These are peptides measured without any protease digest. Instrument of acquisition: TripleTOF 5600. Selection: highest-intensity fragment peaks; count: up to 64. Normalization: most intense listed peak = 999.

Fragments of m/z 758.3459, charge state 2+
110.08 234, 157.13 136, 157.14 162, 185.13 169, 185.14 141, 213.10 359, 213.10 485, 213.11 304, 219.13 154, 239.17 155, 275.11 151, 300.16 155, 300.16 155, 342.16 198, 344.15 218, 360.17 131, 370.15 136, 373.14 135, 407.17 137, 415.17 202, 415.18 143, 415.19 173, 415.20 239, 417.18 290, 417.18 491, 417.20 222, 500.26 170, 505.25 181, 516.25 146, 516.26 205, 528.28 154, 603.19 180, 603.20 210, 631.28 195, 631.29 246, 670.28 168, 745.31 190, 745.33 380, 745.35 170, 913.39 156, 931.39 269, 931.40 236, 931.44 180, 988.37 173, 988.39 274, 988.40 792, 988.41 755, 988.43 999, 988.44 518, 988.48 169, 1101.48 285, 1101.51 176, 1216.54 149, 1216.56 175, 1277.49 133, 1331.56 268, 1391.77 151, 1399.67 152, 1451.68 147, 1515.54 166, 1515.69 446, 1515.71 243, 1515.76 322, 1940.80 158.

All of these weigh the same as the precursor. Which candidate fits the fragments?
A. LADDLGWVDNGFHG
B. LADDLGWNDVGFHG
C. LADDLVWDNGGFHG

Option B: LADDLGWNDVGFHG. Matched fragment ions of the b and y series: 13 for A, 15 for B and 11 for C.

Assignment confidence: 99%
Peak assignments:
157.13,a2
185.13,b2
213.10,y2
300.16,b3
344.15,internal DDL
360.17,y3
415.18,b4
417.18,y4
516.26,y5
528.28,b5
631.28,y6
745.33,y7
913.39,y8-H2O
931.40,y8
988.43,y9
1101.51,y10
1216.54,y11
1331.56,y12
1515.69,parent